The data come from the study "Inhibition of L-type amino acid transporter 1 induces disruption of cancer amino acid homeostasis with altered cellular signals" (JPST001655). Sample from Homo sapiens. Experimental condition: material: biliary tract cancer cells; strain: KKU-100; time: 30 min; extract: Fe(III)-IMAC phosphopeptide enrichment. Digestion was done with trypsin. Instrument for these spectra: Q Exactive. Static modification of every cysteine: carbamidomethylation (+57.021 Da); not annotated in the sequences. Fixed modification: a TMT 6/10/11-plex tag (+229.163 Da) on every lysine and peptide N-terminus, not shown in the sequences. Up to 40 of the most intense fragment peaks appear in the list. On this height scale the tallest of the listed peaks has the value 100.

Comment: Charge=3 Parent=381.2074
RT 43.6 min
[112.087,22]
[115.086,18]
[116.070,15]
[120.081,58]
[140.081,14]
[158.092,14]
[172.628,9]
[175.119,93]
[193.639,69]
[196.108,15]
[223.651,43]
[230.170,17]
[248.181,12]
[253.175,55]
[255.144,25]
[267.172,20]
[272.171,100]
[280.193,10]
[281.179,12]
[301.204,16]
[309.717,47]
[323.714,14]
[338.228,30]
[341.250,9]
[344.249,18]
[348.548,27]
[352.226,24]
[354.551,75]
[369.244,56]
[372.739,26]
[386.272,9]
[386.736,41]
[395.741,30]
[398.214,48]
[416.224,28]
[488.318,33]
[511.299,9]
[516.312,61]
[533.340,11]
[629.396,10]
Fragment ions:
| m/z | ion |
|---|---|
| 175.119 | y1 |
| 272.171 | y2 |
| 386.272 | b1 |
| 193.639 | b1++ |
| 533.340 | b2 |
| 267.172 | b2++ |
| 323.714 | b3++ |
| 352.226 | b4++ |
| 158.092 | y1-NH3 |
| 255.144 | y2-NH3 |
| 398.214 | y4-H3PO4 |
| 511.299 | y5-H3PO4 |
| 516.312 | b2-NH3 |
| 629.396 | b3-NH3 |
| 386.736 | b5-H3PO4++ |
| 348.548 | prec-H3PO4+++ |
| 112.087 | Imm-R-NH3 |
| 120.081 | Imm-F |
| 230.170 | whole tag |
Best match: RFIGS(+79.97)PR - confident, 99%
Monoisotopic mass: 1140.6008 Da | Backbone bonds with an ion: 6 of 6 | Protein's organism: Homo sapiens | Order not shown by the fragments: none